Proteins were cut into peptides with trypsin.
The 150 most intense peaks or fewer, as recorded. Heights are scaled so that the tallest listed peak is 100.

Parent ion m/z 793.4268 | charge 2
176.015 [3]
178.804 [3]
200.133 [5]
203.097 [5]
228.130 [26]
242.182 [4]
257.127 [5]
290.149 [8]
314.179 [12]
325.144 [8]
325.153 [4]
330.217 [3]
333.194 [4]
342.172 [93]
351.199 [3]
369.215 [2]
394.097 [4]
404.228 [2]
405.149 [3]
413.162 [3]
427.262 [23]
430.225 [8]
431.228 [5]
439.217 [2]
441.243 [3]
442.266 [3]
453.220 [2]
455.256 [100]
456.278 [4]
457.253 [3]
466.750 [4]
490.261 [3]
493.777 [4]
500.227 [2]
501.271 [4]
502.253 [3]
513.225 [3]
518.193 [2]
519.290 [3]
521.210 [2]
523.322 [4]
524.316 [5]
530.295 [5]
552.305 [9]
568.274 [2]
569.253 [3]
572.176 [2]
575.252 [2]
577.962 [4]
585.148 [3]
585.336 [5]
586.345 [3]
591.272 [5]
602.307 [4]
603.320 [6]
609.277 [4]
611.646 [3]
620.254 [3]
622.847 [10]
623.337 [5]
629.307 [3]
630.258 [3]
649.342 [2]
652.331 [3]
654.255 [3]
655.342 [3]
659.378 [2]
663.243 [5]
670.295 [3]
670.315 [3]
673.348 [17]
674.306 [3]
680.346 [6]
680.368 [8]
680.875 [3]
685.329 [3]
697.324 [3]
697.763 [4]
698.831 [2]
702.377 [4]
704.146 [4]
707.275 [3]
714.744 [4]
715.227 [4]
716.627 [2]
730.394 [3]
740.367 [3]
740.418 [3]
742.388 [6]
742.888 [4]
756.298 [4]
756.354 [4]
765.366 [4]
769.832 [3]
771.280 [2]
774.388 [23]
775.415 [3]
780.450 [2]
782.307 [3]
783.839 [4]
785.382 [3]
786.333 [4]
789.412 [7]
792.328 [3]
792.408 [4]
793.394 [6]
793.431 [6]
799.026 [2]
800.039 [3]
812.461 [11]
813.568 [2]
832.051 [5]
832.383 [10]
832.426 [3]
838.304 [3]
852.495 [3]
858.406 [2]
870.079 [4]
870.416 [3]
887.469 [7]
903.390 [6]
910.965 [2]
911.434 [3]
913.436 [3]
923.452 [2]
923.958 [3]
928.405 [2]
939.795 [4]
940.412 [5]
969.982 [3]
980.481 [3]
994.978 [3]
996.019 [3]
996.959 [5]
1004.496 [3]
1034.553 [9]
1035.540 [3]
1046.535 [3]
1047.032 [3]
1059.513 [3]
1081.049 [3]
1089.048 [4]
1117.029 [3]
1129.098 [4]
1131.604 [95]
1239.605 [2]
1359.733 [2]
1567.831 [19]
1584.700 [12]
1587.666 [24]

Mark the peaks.
430.225: y4; 501.271: y5; 602.307: y6; 673.348: y7; 774.388: y8; 887.469: y9; 1034.553: y10; 1131.604: y11; 622.847: y12^2+; 228.130: b2; 342.172: b3; 455.256: b4; 552.305: b5; 812.461: b7; 655.342: y7-H2O; 325.153: b3-NH3; 314.179: a3; 427.262: a4; 524.316: a5; 530.295: internal-PFITA

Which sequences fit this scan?
NINLPFITATAEGPK (confidence 99%)

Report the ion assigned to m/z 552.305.
The signal at m/z 552.305 corresponds to b5, namely the first 5 residues (NINLP), charge 1+.

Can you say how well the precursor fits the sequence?
The mass error is -7.6 ppm, as the calculated m/z is 793.4329.